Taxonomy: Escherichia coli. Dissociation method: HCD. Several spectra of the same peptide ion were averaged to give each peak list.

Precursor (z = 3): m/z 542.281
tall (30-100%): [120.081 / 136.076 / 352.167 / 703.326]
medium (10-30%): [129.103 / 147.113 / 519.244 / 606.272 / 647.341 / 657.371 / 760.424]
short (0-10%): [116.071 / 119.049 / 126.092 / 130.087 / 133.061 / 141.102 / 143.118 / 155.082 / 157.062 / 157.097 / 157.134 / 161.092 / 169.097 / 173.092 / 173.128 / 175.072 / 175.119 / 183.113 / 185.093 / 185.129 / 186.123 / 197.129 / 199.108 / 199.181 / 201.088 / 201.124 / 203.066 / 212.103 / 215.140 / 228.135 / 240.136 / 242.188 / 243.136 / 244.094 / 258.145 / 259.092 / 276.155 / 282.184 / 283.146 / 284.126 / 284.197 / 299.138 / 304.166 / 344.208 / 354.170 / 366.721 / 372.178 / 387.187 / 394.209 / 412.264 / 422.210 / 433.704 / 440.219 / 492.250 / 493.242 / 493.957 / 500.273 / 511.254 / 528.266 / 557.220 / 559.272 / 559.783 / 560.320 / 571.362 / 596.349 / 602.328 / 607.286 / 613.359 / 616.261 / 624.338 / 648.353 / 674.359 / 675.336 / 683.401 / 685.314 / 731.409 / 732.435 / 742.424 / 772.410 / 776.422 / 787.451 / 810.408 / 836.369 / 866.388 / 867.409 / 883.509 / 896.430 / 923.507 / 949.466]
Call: EGATVAIPNDPTNLGR (fairly confident)
Mods: none
Formula: C68H113N21O25
Share of listed intensity explained: 6%
Bond coverage: 5 of 15
Species: Escherichia coli
Ion assignments: {"y1": 175.119, "b5-H2O": 440.219, "y9²⁺": 492.250, "b6-H2O": 511.254, "y5": 560.320, "b7-H2O": 624.338, "y6": 657.371, "y7": 772.410}